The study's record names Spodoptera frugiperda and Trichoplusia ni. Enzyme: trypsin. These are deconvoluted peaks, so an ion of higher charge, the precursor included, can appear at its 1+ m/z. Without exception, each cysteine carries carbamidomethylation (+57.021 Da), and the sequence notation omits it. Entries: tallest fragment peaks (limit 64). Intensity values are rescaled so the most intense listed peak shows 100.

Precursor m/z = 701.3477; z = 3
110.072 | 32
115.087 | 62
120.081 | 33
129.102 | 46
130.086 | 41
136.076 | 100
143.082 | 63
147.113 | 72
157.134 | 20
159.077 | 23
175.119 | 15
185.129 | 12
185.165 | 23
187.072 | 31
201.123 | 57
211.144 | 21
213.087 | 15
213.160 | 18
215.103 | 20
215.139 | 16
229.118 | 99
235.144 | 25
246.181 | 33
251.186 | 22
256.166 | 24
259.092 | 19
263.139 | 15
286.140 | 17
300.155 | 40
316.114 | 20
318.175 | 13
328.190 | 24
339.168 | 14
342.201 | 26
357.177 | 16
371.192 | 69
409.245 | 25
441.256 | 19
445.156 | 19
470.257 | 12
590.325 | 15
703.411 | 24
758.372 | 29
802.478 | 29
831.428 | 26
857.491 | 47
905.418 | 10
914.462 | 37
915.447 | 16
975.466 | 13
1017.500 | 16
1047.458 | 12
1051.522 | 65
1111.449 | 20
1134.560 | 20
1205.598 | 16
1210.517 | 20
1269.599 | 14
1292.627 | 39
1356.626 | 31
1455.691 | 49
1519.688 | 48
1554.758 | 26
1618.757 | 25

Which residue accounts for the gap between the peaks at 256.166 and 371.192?
The match is aspartate (D): gap 115.026, residue mass 115.027.

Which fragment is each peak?
147.11	y1 +K
246.18	y2 +V
409.25	y3 +Y
758.37	y6 +GYE
914.46	y8 +GV
1269.60	y11 +AM(+15.99)H
1356.63	y12 +S
1519.69	y13 +Y
1618.76	y14 +V
143.08	b2 +AA
256.17	b3 +I
371.19	b4 +D
1051.52	b10
129.10	y1-H2O
130.09	y1-NH3
1134.56	y10-CH4SO
1205.60	y11-CH4SO
1292.63	y12-CH4SO
1455.69	y13-CH4SO
1554.76	y14-CH4SO
115.09	a2
157.13	AI-CO internal
159.08	SA internal
185.13	AI internal
185.17	IV-CO internal
201.12	ID-CO internal
213.16	IV internal
229.12	ID internal
235.14	VY-CO internal
263.14	VY internal
300.16	AID internal
328.19	DIV internal
342.20	IDI internal
110.07	imm H
136.08	imm Y

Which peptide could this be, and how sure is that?
AAIDIVYSAM(+15.99)HGVGYEYVK 99%